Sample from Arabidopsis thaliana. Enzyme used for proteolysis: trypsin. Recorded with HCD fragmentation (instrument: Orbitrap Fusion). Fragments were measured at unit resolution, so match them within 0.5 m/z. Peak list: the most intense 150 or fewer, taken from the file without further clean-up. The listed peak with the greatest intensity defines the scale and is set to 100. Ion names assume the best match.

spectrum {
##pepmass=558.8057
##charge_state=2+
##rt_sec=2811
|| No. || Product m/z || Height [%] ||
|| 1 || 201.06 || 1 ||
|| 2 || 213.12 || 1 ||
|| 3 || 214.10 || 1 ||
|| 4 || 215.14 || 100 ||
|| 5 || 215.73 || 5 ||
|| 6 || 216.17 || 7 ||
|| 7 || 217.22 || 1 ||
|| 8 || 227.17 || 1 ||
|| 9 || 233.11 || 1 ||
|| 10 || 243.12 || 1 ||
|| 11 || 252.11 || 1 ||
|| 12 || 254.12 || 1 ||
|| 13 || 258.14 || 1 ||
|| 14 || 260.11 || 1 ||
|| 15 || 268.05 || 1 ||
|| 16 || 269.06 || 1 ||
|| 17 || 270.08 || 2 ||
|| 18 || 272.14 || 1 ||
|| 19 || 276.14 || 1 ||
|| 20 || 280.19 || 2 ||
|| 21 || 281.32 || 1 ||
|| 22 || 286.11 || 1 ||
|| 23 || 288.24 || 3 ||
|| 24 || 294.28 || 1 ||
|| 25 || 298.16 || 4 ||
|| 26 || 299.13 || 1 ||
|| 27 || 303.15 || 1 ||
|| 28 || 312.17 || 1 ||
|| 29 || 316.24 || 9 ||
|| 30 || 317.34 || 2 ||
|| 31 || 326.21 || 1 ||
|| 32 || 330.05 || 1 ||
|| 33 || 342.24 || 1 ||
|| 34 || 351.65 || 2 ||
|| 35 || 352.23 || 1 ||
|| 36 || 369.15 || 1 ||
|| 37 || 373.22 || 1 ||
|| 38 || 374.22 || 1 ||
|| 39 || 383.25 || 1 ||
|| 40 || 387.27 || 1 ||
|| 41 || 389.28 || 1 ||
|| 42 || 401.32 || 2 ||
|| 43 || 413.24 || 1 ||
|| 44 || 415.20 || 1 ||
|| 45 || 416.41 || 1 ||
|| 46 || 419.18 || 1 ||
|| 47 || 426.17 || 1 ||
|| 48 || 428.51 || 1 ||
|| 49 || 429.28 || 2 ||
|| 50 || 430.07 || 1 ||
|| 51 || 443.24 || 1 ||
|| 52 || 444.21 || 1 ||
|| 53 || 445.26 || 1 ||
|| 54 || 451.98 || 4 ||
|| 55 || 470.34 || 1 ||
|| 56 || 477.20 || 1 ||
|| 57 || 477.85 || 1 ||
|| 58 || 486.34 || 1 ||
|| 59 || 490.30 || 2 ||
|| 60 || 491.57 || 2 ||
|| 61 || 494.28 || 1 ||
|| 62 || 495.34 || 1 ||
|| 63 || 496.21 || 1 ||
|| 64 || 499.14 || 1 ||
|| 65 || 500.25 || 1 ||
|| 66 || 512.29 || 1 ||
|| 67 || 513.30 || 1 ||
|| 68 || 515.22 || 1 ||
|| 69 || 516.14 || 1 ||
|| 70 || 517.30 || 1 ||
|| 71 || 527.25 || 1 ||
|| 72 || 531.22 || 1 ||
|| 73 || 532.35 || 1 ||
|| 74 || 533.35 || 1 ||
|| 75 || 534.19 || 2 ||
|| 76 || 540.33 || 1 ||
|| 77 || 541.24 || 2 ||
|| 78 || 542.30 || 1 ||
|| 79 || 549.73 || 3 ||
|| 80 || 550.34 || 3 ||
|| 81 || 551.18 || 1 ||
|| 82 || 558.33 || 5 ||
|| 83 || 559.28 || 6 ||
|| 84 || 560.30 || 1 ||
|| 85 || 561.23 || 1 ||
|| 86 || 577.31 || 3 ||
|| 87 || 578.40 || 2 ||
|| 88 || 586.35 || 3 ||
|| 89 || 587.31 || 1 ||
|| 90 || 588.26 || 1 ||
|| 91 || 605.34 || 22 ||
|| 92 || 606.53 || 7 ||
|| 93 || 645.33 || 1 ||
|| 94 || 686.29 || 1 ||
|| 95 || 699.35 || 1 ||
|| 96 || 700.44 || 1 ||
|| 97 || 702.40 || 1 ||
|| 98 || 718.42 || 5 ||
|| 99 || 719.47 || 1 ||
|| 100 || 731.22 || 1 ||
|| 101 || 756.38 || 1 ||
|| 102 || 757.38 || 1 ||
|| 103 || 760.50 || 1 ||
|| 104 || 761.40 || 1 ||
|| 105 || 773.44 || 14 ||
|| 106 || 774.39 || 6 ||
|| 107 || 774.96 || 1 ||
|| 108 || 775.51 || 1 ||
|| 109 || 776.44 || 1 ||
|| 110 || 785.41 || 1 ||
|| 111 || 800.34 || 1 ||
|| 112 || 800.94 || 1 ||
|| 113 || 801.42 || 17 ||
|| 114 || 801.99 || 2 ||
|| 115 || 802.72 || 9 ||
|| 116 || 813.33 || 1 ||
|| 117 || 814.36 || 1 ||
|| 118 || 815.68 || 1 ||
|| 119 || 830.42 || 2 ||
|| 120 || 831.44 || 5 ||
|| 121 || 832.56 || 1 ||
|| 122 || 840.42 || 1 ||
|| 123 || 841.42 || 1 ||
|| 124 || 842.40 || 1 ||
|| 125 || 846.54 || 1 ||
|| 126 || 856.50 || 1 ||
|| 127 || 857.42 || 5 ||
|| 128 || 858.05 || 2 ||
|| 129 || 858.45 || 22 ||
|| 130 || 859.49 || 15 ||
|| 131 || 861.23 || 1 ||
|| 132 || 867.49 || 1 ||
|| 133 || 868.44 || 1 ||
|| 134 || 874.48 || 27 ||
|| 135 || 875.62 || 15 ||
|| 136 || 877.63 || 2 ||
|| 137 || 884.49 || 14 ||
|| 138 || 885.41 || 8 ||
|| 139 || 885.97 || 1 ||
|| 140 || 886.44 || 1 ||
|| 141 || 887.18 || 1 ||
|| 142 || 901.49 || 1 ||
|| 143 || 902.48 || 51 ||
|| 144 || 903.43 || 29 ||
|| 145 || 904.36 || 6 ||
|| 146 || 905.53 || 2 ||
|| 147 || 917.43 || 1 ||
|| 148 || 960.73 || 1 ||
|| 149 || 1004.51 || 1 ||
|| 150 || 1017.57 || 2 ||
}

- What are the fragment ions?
  215.14 [y2], 298.16 [y3-H2O], 316.24 [y3], 351.65 [b6²⁺], 549.73 [prec-H2O²⁺], 577.31 [a5], 605.34 [b5], 606.53 [b5 M+1], 773.44 [a7], 801.42 [b7], 831.44 [y8], 832.56 [y8 M+1], 874.48 [a8], 884.49 [b8-H2O], 902.48 [b8], 903.43 [b8 M+1]

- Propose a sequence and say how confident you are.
  REFTAPVTPV (high)

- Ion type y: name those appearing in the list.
  y2, y3 and y8.

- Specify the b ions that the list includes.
  b5, b6, b7 and b8.